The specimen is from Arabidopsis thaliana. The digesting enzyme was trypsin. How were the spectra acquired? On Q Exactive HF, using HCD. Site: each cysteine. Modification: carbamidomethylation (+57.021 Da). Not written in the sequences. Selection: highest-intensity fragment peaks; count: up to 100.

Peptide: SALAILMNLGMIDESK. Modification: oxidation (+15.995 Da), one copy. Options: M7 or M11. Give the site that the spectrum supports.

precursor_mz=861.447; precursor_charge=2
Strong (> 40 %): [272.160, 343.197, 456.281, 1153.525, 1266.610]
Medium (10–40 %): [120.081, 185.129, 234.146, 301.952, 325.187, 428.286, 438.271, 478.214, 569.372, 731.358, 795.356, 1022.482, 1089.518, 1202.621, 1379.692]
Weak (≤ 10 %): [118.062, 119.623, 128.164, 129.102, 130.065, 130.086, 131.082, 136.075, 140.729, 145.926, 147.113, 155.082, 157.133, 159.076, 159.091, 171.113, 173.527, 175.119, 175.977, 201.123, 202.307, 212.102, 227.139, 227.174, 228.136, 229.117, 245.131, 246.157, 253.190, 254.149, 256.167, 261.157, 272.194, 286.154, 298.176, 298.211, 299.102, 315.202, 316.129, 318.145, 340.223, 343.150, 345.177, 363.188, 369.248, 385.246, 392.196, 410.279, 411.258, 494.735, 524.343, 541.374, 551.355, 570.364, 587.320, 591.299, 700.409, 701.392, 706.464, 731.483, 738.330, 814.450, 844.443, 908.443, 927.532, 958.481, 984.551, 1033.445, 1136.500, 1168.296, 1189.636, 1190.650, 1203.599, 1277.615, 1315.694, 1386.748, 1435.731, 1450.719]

Evidence: y7 at 795.356, y8 at 908.443 and y9 at 1022.482. Fits M11. Does not fit M7. Result: site M11, SALAILMNLGM[Oxidation]IDESK.

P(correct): 99%
Peaks accounted for:
mz,ion
129.102,y1-H2O
130.086,y1-NH3
131.082,a2
147.113,y1
157.133,int AL-CO
159.076,b2
171.113,int LG
185.129,int AL
201.123,int ID-CO
227.174,int IL
228.136,int NL
229.117,int ID
234.146,y2
245.131,int LM
254.149,b3-H2O
256.167,int ALA
272.160,b3
298.211,int LAI
315.202,a4
325.187,b4-H2O
343.197,b4
345.177,y3-H2O
363.188,y3
369.248,int ALAI
428.286,a5
438.271,b5-H2O
456.281,b5
478.214,y4
541.374,a6
551.355,b6-H2O
569.372,b6
591.299,y5
700.409,b7
731.358,y7-CH4SO
738.330,y6
795.356,y7
814.450,b8
844.443,y8-CH4SO
908.443,y8
927.532,b9
958.481,y9-CH4SO
984.551,b10
1022.482,y9
1089.518,y10-CH4SO
1136.500,y10-NH3
1153.525,y10
1266.610,y11
1315.694,y12-CH4SO
1379.692,y12
1450.719,y13